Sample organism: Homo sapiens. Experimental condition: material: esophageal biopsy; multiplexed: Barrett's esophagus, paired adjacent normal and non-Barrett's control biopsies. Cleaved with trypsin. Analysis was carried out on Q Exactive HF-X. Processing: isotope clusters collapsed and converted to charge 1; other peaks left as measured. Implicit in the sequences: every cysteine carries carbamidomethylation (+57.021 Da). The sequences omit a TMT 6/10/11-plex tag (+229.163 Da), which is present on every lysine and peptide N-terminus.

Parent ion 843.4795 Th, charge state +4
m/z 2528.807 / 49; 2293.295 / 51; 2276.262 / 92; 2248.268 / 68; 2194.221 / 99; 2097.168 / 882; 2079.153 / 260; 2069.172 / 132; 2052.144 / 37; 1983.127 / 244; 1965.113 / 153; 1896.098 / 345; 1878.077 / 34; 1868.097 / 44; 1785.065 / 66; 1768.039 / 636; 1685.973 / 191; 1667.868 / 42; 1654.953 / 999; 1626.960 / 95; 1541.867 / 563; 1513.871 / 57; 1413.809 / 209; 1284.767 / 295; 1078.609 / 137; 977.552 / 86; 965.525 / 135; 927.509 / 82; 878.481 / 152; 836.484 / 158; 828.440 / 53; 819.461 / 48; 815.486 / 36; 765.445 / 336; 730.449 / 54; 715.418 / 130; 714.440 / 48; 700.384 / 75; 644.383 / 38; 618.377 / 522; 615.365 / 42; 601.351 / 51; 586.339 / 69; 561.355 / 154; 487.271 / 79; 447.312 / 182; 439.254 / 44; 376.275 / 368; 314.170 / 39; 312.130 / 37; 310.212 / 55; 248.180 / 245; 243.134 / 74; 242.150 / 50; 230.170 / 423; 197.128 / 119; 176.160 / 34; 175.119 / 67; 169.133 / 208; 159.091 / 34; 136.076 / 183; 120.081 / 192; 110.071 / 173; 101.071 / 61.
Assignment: GAEVNQVKEQLLQSNPVLEAFGNAK, secure, 99%
Monoisotopic mass: 3369.8865 Da
Precursor error: +0.7 ppm
Matched intensity: 84%
Backbone bonds with an ion: 22 of 24
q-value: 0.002
Ions assigned: 101.071 (Imm-Q), 120.081 (Imm-F), 169.133 (internal PV-CO), 197.128 (internal PV), 230.170 (intact tag), 242.150 (internal QL), 243.134 (internal LE), 310.212 (internal PVL), 314.170 (internal LEA), 376.275 (y1), 439.254 (internal PVLE), 447.312 (y2), 487.271 (b3), 561.355 (y3), 586.339 (b4), 601.351 (y4-NH3), 615.365 (internal KEQ), 618.377 (y4), 700.384 (b5), 714.440 (internal QVKE), 765.445 (y5), 819.461 (y6-NH3), 828.440 (b6), 836.484 (y6), 927.509 (b7), 965.525 (y7), 1078.609 (y8), 1284.767 (b8), 1413.809 (b9), 1513.871 (a10), 1541.867 (b10), 1626.960 (a11), 1654.953 (b11), 1768.039 (b12), 1868.097 (a13), 1878.077 (b13-H2O), 1896.098 (b13), 1965.113 (b14-H2O), 1983.127 (b14), 2069.172 (a15), 2079.153 (b15-H2O), 2097.168 (b15), 2194.221 (b16), 2276.262 (b17-NH3), 2293.295 (b17)